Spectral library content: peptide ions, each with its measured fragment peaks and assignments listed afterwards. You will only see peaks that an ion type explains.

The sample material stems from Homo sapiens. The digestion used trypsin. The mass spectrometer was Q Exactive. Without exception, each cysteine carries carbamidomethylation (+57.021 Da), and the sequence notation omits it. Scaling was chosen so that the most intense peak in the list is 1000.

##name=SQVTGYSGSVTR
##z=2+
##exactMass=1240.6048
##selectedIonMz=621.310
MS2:
'175.118': 191 = y1
'216.097': 576 = b2
'315.164': 76 = b3
'606.319': 108 = y6
'762.344': 49 = b8-H2O
'769.381': 102 = y7
'826.404': 473 = y8
'927.449': 1000 = y9
'1026.514': 544 = y10
Confidence: almost certain

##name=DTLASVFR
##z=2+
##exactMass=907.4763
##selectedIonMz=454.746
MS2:
'157.134': 38 = internal-LA-CO
'158.092': 20 = y1-NH3
'175.119': 104 = y1
'185.128': 26 = internal-LA
'187.144': 30 = internal-TL-CO
'189.087': 178 = a2
'197.128': 20 = internal-TL-H2O
'199.071': 95 = b2-H2O
'215.138': 23 = internal-TL
'217.082': 145 = b2
'305.160': 85 = y2-NH3
'312.155': 168 = b3-H2O
'322.189': 20 = y2
'330.166': 46 = b3
'421.256': 57 = y3
'508.287': 582 = y4
'561.308': 83 = y5-H2O
'579.324': 1000 = y5
'692.408': 607 = y6
Confidence: almost certain

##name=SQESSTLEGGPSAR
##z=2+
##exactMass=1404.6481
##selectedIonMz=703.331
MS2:
'175.119': 93 = y1
'199.071': 85 = b2-NH3
'216.097': 495 = b2
'242.112': 25 = internal-GPS
'327.129': 25 = b3-H2O
'328.113': 69 = b3-NH3
'345.141': 178 = b3
'414.157': 23 = b4-H2O
'430.239': 64 = y4
'432.173': 27 = b4
'487.261': 97 = y5
'544.281': 567 = y6
'673.325': 599 = y7
'786.409': 372 = y8
'887.457': 431 = y9
'974.490': 472 = y10
'1061.518': 763 = y11
'1172.548': 57 = y12-H2O
'1190.569': 1000 = y12
Confidence: almost certain